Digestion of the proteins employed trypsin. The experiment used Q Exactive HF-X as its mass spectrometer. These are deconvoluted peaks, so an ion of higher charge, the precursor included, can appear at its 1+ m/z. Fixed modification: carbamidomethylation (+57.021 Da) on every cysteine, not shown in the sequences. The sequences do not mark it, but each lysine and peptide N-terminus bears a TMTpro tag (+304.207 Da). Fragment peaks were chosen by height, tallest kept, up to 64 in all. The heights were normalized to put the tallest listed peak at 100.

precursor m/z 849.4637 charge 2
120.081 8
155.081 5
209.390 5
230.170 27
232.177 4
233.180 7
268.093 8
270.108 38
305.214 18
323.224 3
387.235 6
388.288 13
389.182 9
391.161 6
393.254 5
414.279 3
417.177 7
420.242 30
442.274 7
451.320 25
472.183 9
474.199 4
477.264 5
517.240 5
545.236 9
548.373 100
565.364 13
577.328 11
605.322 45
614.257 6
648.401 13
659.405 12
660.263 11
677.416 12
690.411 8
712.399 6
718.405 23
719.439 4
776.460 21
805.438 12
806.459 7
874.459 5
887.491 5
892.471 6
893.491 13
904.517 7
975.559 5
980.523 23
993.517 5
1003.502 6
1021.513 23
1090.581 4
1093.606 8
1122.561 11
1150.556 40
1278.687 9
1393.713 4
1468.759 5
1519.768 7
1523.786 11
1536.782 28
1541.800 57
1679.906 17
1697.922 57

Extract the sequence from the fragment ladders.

For the precursor at m/z 849.4637 in charge state 2+, the neutral mass is 1696.913 Da.

Here is the y series, read from the C-terminus and starting from water plus a proton (19.018):
y1 451.320: +432.302 = K(+304.21)
y2 548.373: +97.053 = P
y3 677.416: +129.043 = E
y4 806.459: +129.043 = E
y5 893.491: +87.032 = S
y6 980.523: +87.032 = S
y7 1093.606: +113.083 = L/I
y9 1278.687: +185.081 = possibly A + N, or G + Q
Interval from the last y ion to the full peptide (MH+): 419.23 = possibly D, after taking off the terminal +304.21

Take a proton (1.007) as the start and read the b series from the N-terminus:
b1 420.242: +419.235 = possibly D, after taking off the terminal +304.21
b2 477.264: +57.022 = G
b3 605.322: +128.058 = Q
b4 718.405: +113.083 = L/I
b5 805.438: +87.033 = S
b6 892.471: +87.033 = S
b7 1021.513: +129.042 = E
b8 1150.556: +129.043 = E
Mass difference, last b ion to MH+ minus H2O: 529.35 = possibly K(+304.21) + P

That gives [419.235]GQLSSEEPK; these steps do not settle the rest. L = Leu or Ile.

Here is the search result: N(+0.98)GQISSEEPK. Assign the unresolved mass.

- (+304.21)-N(+0.98): calculated 419.234, observed 419.235
Its calculated mass is 1696.913 Da, and the precursor gives 1696.913.

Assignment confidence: 0.99
Fragment annotation: y2 (548.373); parent (1697.922); b3 (605.322); b8 (1150.556); b1 (420.242); y1 (451.320); y6 (980.523); b4 (718.405); b7 (1021.513); tag ion (305.214); y5 (893.491); b5 (805.438); y3-H2O (659.405); y3 (677.416); a8 (1122.561); a3 (577.328); y9 (1278.687); a4 (690.411); y7 (1093.606); y4 (806.459); b7-H2O (1003.502); b6 (892.471); b2 (477.264); b6-H2O (874.459); a7 (993.517)